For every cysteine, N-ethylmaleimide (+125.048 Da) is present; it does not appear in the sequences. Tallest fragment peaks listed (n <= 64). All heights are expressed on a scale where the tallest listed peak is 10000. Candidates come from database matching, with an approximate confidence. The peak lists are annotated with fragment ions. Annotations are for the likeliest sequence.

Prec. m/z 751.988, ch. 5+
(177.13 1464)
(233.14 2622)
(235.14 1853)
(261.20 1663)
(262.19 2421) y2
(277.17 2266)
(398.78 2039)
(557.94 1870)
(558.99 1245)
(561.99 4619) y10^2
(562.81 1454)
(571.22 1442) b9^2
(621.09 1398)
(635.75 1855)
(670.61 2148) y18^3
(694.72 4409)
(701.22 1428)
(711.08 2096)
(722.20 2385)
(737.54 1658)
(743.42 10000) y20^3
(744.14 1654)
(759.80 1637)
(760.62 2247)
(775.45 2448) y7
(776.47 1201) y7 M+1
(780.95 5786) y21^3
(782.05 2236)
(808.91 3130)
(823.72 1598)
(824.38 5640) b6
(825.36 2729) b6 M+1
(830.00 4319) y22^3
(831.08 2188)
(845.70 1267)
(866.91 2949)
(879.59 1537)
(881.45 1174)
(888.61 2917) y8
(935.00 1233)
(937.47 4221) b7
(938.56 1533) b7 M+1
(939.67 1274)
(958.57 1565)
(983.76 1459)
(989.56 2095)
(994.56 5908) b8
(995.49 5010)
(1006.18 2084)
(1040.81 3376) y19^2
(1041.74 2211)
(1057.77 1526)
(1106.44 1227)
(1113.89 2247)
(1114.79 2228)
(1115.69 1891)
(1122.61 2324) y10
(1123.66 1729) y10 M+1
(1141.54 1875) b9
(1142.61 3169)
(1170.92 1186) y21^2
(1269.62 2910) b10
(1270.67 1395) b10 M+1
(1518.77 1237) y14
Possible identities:
* YDREFLLGFQFIFASM(ox)QKPEGLPHISDVVLDK - high
PTMs: oxidation on M16; Share of listed intensity explained: 47%; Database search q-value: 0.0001; Source protein: Eukaryotic translation initiation factor 4 gamma 1 (EIF4G1, Q04637); Location: 612-643; Residues whose order the peaks leave open: Y1-L6, S15-K18, P19-L22, P23-H24, S26-L30, D31-K32

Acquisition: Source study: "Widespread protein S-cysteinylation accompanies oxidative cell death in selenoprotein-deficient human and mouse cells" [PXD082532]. The study's record names Homo sapiens and Mus musculus. Conditions of this sample: extract: in-gel tryptic digest. Cleaved with trypsin. Run on Orbitrap Fusion Lumos, fragmented with HCD. Fragments were measured at unit resolution, so match them within 0.5 m/z.